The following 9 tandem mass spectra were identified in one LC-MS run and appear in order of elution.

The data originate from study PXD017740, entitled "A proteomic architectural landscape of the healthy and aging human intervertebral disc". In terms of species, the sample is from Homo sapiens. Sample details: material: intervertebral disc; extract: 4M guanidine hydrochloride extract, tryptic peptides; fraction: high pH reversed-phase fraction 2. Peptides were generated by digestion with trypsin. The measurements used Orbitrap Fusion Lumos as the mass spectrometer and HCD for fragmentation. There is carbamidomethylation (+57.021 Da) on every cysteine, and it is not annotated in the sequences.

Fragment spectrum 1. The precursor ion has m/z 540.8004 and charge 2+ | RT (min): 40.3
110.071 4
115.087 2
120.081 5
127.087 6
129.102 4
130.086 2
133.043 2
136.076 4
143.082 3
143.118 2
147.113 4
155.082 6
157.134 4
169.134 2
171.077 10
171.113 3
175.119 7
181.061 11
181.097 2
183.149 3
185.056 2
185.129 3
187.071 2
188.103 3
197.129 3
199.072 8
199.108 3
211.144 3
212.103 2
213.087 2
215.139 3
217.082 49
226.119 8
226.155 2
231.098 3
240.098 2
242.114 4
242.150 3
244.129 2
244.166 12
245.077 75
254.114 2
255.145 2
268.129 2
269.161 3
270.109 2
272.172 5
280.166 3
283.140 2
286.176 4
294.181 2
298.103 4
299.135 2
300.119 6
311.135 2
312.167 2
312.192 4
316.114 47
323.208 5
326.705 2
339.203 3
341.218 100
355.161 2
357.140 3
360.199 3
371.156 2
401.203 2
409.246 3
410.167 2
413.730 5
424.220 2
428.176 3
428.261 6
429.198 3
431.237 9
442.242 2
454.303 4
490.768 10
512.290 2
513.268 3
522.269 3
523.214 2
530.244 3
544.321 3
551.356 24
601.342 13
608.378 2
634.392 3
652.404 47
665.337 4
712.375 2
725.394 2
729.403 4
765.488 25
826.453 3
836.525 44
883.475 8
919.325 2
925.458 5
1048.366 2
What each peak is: 147.113 y(1) +K, 244.166 y(2) +P, 341.218 y(3) +P, 454.303 y(4) +L, 551.356 y(5) +P, 652.404 y(6) +T, 326.705 y(6)²⁺, 765.488 y(7) +I, 836.525 y(8) +A, 245.077 b(2) +DE, 316.114 b(3) +A, 429.198 b(4) +I, 530.244 b(5) +T, 129.102 y(1)-H2O, 130.086 y(1)-NH3, 226.155 y(2)-H2O, 323.208 y(3)-H2O, 634.392 y(6)-H2O, 298.103 b(3)-H2O, 217.082 a(2), 401.203 a(4), 157.134 AI-CO internal, 171.113 TP-CO internal, 181.097 TP-H2O internal, 183.149 PL-CO internal, 185.129 AI internal, 197.129 IT-H2O internal, 199.108 TP internal, 211.144 PL internal, 215.139 IT internal, 286.176 AIT internal, 294.181 ITP-H2O internal, 312.192 ITP internal, 409.246 TPLP internal
Ranked matches:
- DEAITPLPPK: 99%

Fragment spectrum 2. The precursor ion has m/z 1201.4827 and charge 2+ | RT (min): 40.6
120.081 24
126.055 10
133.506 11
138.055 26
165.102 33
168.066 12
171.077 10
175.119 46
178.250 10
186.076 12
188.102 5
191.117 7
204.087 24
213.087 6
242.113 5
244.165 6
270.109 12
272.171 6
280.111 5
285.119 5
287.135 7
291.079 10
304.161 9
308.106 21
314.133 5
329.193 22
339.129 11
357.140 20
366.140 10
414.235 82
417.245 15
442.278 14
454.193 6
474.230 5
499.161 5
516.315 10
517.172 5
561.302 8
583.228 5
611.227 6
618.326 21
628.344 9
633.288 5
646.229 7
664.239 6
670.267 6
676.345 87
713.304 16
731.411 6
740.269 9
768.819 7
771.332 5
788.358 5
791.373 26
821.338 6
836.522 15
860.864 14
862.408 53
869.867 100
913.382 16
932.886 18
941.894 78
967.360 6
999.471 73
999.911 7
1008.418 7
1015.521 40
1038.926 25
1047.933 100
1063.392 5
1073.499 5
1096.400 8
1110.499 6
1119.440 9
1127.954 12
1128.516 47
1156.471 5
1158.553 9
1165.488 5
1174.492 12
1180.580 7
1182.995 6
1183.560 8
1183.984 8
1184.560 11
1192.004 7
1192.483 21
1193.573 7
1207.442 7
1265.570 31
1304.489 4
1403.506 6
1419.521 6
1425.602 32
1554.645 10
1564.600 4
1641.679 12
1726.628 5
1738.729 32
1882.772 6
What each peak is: 175.119 y(1) +R, 304.161 y(2) +E, 417.245 y(3) +L, 516.315 y(4) +V, 676.345 y(5) +C, 791.373 y(6) +D, 862.408 y(7) +A, 999.471 y(8) +H, 1128.516 y(9) +E, 1265.570 y(10) +H, 633.288 y(10)²⁺, 1425.602 y(11) +C, 713.304 y(11)²⁺, 1554.645 y(12) +E, 1641.679 y(13) +S, 821.338 y(13)²⁺, 1738.729 y(14) +P, 869.867 y(14)²⁺, 913.382 y(15)²⁺ +S, 1882.772 y(16) +G, 941.894 y(16)²⁺, 1047.933 y(18)²⁺ +PD, 1127.954 y(19)²⁺ +C, 308.106 b(2) +FC, 664.239 b(6), 1403.506 b(12), 1726.628 b(15) +HAD, 287.135 y(2)-NH3, 1110.499 y(9)-H2O, 768.819 y(12)-H2O²⁺, 860.864 y(14)-H2O²⁺, 932.886 y(16)-H2O²⁺, 1038.926 y(18)-H2O²⁺, 1119.440 y(19)-NH3²⁺, 646.229 b(6)-H2O, 280.111 a(2), 1192.483 parent-H2O²⁺, 213.087 PD internal, 242.113 GSP internal, 270.109 PDG internal, 314.133 PSE internal, 357.140 PDGS internal, 454.193 PDGSP internal, 611.227 PSECH internal, 740.269 PSECHE internal, 120.081 F immonium
Ranked matches:
- FCPDGSPSECHEHADCVLER: 99%

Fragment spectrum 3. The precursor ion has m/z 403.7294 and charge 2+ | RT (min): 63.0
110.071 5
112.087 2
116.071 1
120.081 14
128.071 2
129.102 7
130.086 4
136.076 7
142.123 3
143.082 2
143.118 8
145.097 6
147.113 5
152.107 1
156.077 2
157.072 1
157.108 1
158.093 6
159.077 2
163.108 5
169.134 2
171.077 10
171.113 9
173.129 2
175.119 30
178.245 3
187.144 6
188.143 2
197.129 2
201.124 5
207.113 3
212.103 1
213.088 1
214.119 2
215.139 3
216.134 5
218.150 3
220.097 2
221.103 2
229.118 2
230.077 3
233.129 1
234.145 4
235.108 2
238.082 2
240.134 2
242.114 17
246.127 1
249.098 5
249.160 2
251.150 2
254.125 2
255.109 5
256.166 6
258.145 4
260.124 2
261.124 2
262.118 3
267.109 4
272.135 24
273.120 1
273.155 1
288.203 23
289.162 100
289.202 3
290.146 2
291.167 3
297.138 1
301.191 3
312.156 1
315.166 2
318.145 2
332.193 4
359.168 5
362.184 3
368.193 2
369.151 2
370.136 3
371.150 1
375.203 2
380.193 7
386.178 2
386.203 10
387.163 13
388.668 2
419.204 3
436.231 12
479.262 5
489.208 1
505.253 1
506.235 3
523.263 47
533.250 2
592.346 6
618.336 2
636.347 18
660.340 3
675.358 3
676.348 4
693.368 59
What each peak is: 175.119 y(1) +R, 289.162 y(2) +N, 523.263 y(4) +FS, 636.347 y(5) +L, 693.368 y(6) +G, 171.113 b(2) +LG, 157.108 y(1)-H2O, 158.093 y(1)-NH3, 272.135 y(2)-NH3, 359.168 y(3)-NH3, 505.253 y(4)-H2O, 506.235 y(4)-NH3, 618.336 y(5)-H2O, 675.358 y(6)-H2O, 676.348 y(6)-NH3, 143.118 a(2), 207.113 FS-CO internal, 235.108 FS internal, 112.087 R-NH3 immonium, 120.081 F immonium
Ranked matches:
- LGLFSNR: 90%
- LGLSFNR: 10%
Two adjacent residues could be the other way round.

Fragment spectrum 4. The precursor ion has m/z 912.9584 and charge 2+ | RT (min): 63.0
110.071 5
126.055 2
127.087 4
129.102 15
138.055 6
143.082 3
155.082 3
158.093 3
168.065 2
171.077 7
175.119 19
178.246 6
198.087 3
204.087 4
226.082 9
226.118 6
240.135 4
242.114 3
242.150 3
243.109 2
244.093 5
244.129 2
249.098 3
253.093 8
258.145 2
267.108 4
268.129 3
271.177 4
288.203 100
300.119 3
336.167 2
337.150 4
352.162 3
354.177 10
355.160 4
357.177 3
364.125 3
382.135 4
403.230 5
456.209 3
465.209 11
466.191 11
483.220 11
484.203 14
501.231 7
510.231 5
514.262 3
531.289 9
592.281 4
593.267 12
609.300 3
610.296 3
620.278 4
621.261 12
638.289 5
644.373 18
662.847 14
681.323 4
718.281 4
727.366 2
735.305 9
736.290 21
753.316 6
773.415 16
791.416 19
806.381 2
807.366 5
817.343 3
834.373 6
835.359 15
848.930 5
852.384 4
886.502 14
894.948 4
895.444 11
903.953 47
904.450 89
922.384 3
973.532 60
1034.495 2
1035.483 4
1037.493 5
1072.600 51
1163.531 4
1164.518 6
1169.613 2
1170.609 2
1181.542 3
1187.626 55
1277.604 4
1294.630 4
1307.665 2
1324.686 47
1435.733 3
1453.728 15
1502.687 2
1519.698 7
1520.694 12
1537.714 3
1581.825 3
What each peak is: 175.119 y(1) +R, 288.203 y(2) +L, 403.230 y(3) +D, 531.289 y(4) +Q, 644.373 y(5) +I, 773.415 y(6) +E, 886.502 y(7) +L, 973.532 y(8) +S, 1072.600 y(9) +V, 1187.626 y(10) +D, 1324.686 y(11) +H, 662.847 y(11)²⁺, 1453.728 y(12) +E, 727.366 y(12)²⁺, 1581.825 y(13) +K, 791.416 y(13)²⁺, 848.930 y(14)²⁺ +D, 244.093 b(2) +QD, 501.231 b(4) +KE, 638.289 b(5) +H, 753.316 b(6) +D, 852.384 b(7) +V, 1181.542 b(10) +SLE, 1294.630 b(11) +I, 1537.714 b(13) +QD, 158.093 y(1)-NH3, 271.177 y(2)-NH3, 514.262 y(4)-NH3, 1169.613 y(10)-H2O, 1170.609 y(10)-NH3, 1307.665 y(11)-NH3, 226.082 b(2)-H2O, 354.177 b(3)-H2O, 355.160 b(3)-NH3, 483.220 b(4)-H2O, 484.203 b(4)-NH3, 620.278 b(5)-H2O, 621.261 b(5)-NH3, 735.305 b(6)-H2O, 736.290 b(6)-NH3, 834.373 b(7)-H2O, 835.359 b(7)-NH3, 922.384 b(8)-NH3, 1034.495 b(9)-H2O, 1035.483 b(9)-NH3, 1163.531 b(10)-H2O, 1164.518 b(10)-NH3, 1277.604 b(11)-NH3, 1519.698 b(13)-H2O, 1520.694 b(13)-NH3, 610.296 a(5), 903.953 parent-H2O²⁺, 904.450 parent-NH3²⁺, 240.135 KE-H2O internal, 242.150 IQ internal, 244.129 DK internal, 249.098 EH-H2O internal, 253.093 HD internal, 258.145 KE internal, 267.108 EH internal, 352.162 HDV internal, 357.177 IQD internal, 364.125 EHD-H2O internal, 382.135 EHD internal, 510.231 DKEH internal, 110.071 H immonium
Ranked matches:
- QDKEHDVSLEIQDLR: 99%

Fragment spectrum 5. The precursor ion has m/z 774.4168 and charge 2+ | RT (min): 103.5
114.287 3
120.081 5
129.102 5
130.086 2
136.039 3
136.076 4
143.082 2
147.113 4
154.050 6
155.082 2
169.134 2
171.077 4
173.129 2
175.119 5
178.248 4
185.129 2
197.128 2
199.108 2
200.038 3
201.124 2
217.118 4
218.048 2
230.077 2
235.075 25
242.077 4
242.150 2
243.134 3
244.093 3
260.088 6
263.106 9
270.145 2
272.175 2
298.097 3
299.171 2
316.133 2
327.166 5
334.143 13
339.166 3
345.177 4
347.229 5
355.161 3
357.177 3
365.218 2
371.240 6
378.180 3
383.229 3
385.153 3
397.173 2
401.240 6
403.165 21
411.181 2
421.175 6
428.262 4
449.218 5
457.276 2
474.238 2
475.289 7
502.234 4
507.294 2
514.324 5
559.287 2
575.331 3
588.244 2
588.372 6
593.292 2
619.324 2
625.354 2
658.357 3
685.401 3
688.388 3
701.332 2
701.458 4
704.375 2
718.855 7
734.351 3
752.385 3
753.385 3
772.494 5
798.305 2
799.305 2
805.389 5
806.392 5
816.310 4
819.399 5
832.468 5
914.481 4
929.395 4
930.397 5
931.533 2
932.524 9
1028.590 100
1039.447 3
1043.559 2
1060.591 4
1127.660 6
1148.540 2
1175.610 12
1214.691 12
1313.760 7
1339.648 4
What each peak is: 175.119 y(1) +R, 371.240 y(3) +PV, 685.401 y(6) +SQV, 832.468 y(7) +F, 931.533 y(8) +V, 1028.590 y(9) +P, 1127.660 y(10) +V, 1214.691 y(11) +S, 1313.760 y(12) +V, 235.075 b(2) +SM(ox), 334.143 b(3) +V, 421.175 b(4) +S, 171.077 b(2)-CH4SO, 270.145 b(3)-CH4SO, 316.133 b(3)-H2O, 357.177 b(4)-CH4SO, 403.165 b(4)-H2O, 502.234 b(5)-H2O, 169.134 VP-CO internal, 197.128 VP internal, 383.229 VSVP internal, 559.287 PVFSQ internal, 658.357 PVFSQV internal, 120.081 F immonium
Ranked matches:
- SM(ox)VSVPVFSQVPVR: 99%
Further peaks fit a co-eluting peptide: GDSIDQCALIQSIK [z=2] - 147.113 y(1), 260.088 b(3), 347.229 y(3), 475.289 y(4), 588.372 y(5), 701.458 y(6), 772.494 y(7), 932.524 y(8), 1175.610 y(10)

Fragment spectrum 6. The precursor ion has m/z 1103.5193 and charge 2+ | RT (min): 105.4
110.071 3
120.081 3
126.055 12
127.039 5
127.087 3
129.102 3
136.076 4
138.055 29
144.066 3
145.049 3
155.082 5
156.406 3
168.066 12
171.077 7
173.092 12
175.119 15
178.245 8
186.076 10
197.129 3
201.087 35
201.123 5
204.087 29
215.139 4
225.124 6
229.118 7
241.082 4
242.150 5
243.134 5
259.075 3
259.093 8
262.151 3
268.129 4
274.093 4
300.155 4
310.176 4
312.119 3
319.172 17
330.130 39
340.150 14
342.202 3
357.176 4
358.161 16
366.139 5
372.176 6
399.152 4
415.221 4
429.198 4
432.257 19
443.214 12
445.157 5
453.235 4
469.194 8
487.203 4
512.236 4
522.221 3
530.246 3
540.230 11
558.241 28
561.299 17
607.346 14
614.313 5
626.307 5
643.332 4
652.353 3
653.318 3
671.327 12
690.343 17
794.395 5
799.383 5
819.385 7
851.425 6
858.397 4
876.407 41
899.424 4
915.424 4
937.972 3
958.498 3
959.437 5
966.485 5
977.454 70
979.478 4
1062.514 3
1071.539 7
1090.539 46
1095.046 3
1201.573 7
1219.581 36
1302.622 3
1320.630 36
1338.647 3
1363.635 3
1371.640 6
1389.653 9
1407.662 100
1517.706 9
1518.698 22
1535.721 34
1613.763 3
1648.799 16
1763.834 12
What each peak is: 175.119 y(1) +R, 262.151 y(2) +S, 319.172 y(3) +G, 432.257 y(4) +L, 561.299 y(5) +E, 690.343 y(6) +E, 819.385 y(7) +E, 876.407 y(8) +G, 977.454 y(9) +T, 1090.539 y(10) +I, 1219.581 y(11) +E, 1320.630 y(12) +T, 1407.662 y(13) +S, 1535.721 y(14) +Q, 1648.799 y(15) +L, 1763.834 y(16) +D, 201.087 b(2) +AE, 330.130 b(3) +E, 443.214 b(4) +L, 558.241 b(5) +D, 671.327 b(6) +L, 799.383 b(7) +Q, 858.397 y(8)-H2O, 959.437 y(9)-H2O, 1201.573 y(11)-H2O, 1302.622 y(12)-H2O, 1389.653 y(13)-H2O, 1517.706 y(14)-H2O, 1518.698 y(14)-NH3, 312.119 b(3)-H2O, 540.230 b(5)-H2O, 653.318 b(6)-H2O, 173.092 a(2), 415.221 a(4), 530.246 a(5), 643.332 a(6), 197.129 IT-H2O internal, 201.123 LD-CO internal, 215.139 IT internal, 225.124 EL-H2O internal, 229.118 LD internal, 241.082 EE-H2O internal, 242.150 LQ internal, 243.134 EL internal, 259.093 EE internal, 300.155 ELG internal, 340.150 ELD-H2O internal, 342.202 LDL internal, 357.176 DLQ internal, 358.161 ELD internal, 372.176 EEL internal, 429.198 EELG internal, 445.157 GEEE internal, 487.203 EELD internal
Ranked matches:
- AEELDLQSTEITGEEELGSR: 99%

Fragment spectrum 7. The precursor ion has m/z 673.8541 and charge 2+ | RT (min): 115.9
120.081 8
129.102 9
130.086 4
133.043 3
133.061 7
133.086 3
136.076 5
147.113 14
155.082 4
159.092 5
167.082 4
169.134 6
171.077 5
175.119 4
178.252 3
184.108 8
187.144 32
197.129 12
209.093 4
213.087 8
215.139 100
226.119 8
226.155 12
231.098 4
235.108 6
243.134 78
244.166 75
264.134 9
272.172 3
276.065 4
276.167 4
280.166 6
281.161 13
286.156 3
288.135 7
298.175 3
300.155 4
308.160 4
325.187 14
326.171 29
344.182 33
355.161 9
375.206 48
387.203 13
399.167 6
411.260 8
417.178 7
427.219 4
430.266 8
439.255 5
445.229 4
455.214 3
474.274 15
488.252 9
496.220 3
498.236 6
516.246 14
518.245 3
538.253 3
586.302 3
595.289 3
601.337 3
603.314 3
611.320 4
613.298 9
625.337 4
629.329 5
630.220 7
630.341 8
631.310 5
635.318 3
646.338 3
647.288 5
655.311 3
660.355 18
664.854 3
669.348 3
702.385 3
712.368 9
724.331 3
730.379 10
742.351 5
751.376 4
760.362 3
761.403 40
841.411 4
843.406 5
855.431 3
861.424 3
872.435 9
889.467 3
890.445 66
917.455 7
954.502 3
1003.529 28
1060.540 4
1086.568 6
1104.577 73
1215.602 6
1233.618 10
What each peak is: 147.113 y(1) +K, 244.166 y(2) +P, 375.206 y(3) +M, 474.274 y(4) +V, 660.355 y(5) +W, 761.403 y(6) +T, 890.445 y(7) +E, 1003.529 y(8) +L, 1104.577 y(9) +T, 1233.618 y(10) +E, 243.134 b(2) +LE, 344.182 b(3) +T, 129.102 y(1)-H2O, 130.086 y(1)-NH3, 226.155 y(2)-H2O, 872.435 y(7)-H2O, 1086.568 y(9)-H2O, 1215.602 y(10)-H2O, 326.171 b(3)-H2O, 439.255 b(4)-H2O, 669.348 b(6)-H2O, 855.431 b(7)-H2O, 954.502 b(8)-H2O, 215.139 a(2), 664.854 parent-H2O²⁺, 213.087 ET-H2O internal, 231.098 ET internal, 286.156 WV internal, 288.135 TW internal, 387.203 TWV internal, 399.167 ETW-H2O internal, 417.178 ETW internal, 445.229 TLET internal, 516.246 ETWV internal, 518.245 TWVM internal, 159.092 W immonium
Ranked matches:
- LETLETWVMPK: 99%

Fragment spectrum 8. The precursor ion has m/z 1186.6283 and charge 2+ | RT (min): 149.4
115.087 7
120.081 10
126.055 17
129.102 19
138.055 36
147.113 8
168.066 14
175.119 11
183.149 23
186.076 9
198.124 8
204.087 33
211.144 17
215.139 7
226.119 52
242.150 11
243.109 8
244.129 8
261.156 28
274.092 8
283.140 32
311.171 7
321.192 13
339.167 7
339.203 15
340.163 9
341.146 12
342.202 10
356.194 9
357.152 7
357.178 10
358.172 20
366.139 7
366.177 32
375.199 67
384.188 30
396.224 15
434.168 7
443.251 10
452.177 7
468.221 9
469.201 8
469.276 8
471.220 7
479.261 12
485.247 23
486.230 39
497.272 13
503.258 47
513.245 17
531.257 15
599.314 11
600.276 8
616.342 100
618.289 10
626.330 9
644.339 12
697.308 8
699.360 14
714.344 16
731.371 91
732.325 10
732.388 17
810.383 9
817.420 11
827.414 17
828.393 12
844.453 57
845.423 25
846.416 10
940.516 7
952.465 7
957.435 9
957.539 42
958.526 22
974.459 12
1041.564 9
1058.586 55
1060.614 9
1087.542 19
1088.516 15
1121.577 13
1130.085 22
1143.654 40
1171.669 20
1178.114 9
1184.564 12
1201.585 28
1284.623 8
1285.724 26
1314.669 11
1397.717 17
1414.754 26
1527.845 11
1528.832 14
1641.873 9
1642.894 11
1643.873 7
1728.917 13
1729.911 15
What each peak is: 147.113 y(1) +K, 261.156 y(2) +N, 375.199 y(3) +N, 503.258 y(4) +Q, 616.342 y(5) +L, 844.453 y(7) +LD, 957.539 y(8) +L, 1058.586 y(9) +T, 1171.669 y(10) +L, 1414.754 y(12) +EN, 1527.845 y(13) +L, 1728.917 y(15) +SN, 1130.085 y(20)²⁺, 211.144 b(2) +IP, 339.203 b(3) +Q, 396.224 b(4) +G, 497.272 b(5) +T, 644.339 b(6) +F, 731.371 b(7) +S, 845.423 b(8) +N, 1087.542 b(10) +LE, 1201.585 b(11) +N, 1314.669 b(12) +L, 1641.873 b(15) +TLL, 129.102 y(1)-H2O, 244.129 y(2)-NH3, 358.172 y(3)-NH3, 485.247 y(4)-H2O, 486.230 y(4)-NH3, 599.314 y(5)-NH3, 940.516 y(8)-NH3, 1041.564 y(9)-NH3, 1121.577 y(20)-NH3²⁺, 321.192 b(3)-H2O, 479.261 b(5)-H2O, 626.330 b(6)-H2O, 714.344 b(7)-NH3, 828.393 b(8)-NH3, 1184.564 b(11)-NH3, 1397.717 b(13)-H2O, 183.149 a(2), 469.276 a(5), 817.420 a(8), 1178.114 parent-NH3²⁺, 198.124 PQ-CO internal, 215.139 LT internal, 226.119 PQ internal, 242.150 LQ internal, 243.109 QN internal, 283.140 PQG internal, 339.167 NLE-H2O internal, 342.202 LLD internal, 356.194 LQN internal, 357.152 QNN internal, 357.178 NLE internal, 384.188 PQGT internal, 443.251 TLLD internal, 471.220 NLEN internal, 531.257 PQGTF internal, 618.289 PQGTFS internal, 120.081 F immonium, 1729.911 y(15) iso1
Ranked matches:
- IPQGTFSNLENLTLLDLQNNK: 99%

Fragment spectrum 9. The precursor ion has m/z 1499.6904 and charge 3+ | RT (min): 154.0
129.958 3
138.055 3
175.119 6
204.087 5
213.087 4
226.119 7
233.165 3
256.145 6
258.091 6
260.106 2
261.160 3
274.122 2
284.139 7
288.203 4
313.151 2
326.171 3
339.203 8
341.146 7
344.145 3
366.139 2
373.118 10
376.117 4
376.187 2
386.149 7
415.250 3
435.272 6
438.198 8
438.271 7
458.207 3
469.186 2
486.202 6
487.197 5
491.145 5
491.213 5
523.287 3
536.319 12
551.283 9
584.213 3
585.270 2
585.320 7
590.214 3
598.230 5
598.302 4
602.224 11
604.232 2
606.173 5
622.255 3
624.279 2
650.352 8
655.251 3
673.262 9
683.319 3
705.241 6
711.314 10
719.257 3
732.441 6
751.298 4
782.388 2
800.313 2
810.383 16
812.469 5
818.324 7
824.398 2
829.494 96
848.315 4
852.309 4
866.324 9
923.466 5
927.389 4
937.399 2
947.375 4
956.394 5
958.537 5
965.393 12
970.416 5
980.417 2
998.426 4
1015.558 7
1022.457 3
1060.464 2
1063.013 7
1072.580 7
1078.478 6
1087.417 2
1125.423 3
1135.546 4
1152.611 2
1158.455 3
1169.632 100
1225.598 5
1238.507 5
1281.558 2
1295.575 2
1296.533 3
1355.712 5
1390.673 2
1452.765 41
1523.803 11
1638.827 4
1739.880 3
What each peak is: 175.119 y(1) +R, 288.203 y(2) +L, 435.272 y(3) +F, 536.319 y(4) +T, 732.441 y(6) +PV, 829.494 y(7) +P, 415.250 y(7)²⁺, 958.537 y(8) +E, 1015.558 y(9) +G, 1072.580 y(10) +G, 1169.632 y(11) +P, 585.320 y(11)²⁺, 1355.712 y(12) +W, 1452.765 y(13) +P, 1523.803 y(14) +A, 1638.827 y(15) +D, 1739.880 y(16) +T, 1063.013 y(19)²⁺ +PCQ, 1225.598 y(22)²⁺ +PDL, 261.160 b(2) +FI, 376.187 b(3) +D, 491.213 b(4) +D, 622.255 b(5) +M, 751.298 b(6) +E, 866.324 b(7) +D, 965.393 b(8) +V, 1078.478 b(9) +L, 1238.507 b(10) +C, 812.469 y(7)-NH3, 1152.611 y(11)-NH3, 848.315 b(7)-H2O, 947.375 b(8)-H2O, 1060.464 b(9)-H2O, 233.165 a(2), 937.399 a(8), 213.087 PD internal, 226.119 PQ internal, 256.145 PW-CO internal, 258.091 CP internal, 260.106 VC internal, 274.122 LC internal, 284.139 PW internal, 326.171 PDL internal, 339.203 PQI internal, 341.146 DPQ internal, 344.145 IDD internal, 373.118 CPD internal, 376.117 DME internal, 386.149 PCQ internal, 438.198 PDPQ internal, 438.271 PQIV internal, 486.202 LCPD internal, 487.197 PCQT internal, 491.145 DDME internal, 551.283 PDPQI internal, 598.302 PQIVC internal, 602.224 PCQTD internal, 624.279 PWPGGE internal, 650.352 PDPQIV internal, 673.262 PCQTDA internal, 711.314 PDLPCQ internal
Ranked matches:
- FIDDMEDVLCPDPQIVCPDLPCQTDAPWPGGEPPVTFLR: 99%